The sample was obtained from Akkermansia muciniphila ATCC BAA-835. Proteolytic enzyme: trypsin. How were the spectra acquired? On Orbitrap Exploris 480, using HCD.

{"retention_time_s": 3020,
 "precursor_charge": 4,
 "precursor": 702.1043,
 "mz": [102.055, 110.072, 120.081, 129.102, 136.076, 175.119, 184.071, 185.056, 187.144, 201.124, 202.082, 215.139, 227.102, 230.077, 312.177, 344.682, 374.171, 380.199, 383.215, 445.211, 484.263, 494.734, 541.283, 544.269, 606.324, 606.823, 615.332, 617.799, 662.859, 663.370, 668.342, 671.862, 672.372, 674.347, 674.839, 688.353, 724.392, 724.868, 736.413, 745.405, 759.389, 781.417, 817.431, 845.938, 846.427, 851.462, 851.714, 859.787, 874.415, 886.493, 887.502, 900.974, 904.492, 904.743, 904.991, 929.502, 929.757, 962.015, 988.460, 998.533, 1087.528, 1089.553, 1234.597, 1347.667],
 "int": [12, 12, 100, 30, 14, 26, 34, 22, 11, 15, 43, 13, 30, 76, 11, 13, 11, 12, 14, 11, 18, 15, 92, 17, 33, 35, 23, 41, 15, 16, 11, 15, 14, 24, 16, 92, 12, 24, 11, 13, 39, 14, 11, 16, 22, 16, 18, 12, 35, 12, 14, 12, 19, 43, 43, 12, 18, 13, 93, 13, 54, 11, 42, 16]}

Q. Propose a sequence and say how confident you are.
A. NDPEFAKSLLGNATLFVNDAFGTAHR (confidence 99%)

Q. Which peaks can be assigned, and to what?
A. 175.119 [y1], 312.177 [y2], 383.215 [y3], 484.263 [y4], 541.283 [y5], 688.353 [y6], 344.682 [y6++], 759.389 [y7], 380.199 [y7++], 874.415 [y8], 988.460 [y9], 494.734 [y9++], 1087.528 [y10], 544.269 [y10++], 1234.597 [y11], 617.799 [y11++], 674.347 [y12++], 724.868 [y13++], 230.077 [b2], 445.211 [b8++], 202.082 [a2], 187.144 [TL-CO internal], 201.124 [SL internal], 215.139 [TL internal], 227.102 [PE internal], 374.171 [PEF internal], 102.055 [E immonium], 110.072 [H immonium], 120.081 [F immonium]

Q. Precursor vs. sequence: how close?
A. Theoretical m/z = 702.1043, thus error = 0.0 ppm.